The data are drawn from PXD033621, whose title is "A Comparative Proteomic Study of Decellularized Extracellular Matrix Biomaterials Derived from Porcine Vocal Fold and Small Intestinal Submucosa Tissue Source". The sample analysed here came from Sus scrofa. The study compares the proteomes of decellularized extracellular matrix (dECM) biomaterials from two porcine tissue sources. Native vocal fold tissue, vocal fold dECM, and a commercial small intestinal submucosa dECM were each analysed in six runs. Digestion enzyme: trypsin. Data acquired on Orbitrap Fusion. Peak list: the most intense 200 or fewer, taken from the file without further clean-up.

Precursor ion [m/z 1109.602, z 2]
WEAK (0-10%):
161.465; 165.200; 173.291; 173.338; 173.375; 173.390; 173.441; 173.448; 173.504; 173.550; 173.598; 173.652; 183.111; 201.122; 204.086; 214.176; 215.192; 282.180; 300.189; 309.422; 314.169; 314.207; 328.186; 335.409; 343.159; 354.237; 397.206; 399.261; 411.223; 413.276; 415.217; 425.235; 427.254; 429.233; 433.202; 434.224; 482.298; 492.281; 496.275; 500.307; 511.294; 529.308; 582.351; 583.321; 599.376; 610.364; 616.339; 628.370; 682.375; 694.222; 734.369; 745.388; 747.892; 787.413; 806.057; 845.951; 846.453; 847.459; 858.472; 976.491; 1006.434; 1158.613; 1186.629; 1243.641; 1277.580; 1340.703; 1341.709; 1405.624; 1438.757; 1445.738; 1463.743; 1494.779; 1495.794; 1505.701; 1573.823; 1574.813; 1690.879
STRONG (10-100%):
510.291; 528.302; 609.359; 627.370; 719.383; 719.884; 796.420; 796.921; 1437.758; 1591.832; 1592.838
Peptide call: VTVLDVPGPPGPIEISNVSAEK [99%]
Modifications: none | Molecular formula: C99H164N24O33 | Share of listed intensity explained: 83% | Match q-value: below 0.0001 | Measured neutral mass: 2217.189 Da
Ions assigned:
ion	m/z
y16	1591.832
y16++	796.420
y16 M+1	1592.838
y16++ M+1	796.921
y14++	719.383
b5	528.302
b5-H2O	510.291
y14	1437.758
b6-H2O	609.359
y14++ M+1	719.884
b6	627.370
b3-H2O	282.180
y14 M+1	1438.757
y13	1340.703
y17++	845.951
y15	1494.779
internal-TVLD	429.233
y17++ M+1	846.453
internal-VLD	328.186
y4	434.224
y13 M+1	1341.709
internal-GPIE	397.206
internal-VLDV	427.254
y7	734.369
a6	599.376
y12	1243.641
y15++	747.892
b5-H2O M+1	511.294
b3	300.189
a5	500.307
y16-NH3	1574.813
y15 M+1	1495.794
b6 M+1	628.370
y11	1186.629
y16-H2O	1573.823
y16-H2O++	787.413
y9	976.491
b5 M+1	529.308
b6-H2O M+1	610.364
b2-H2O	183.111
b4	413.276
internal-TVL	314.207
b2	201.122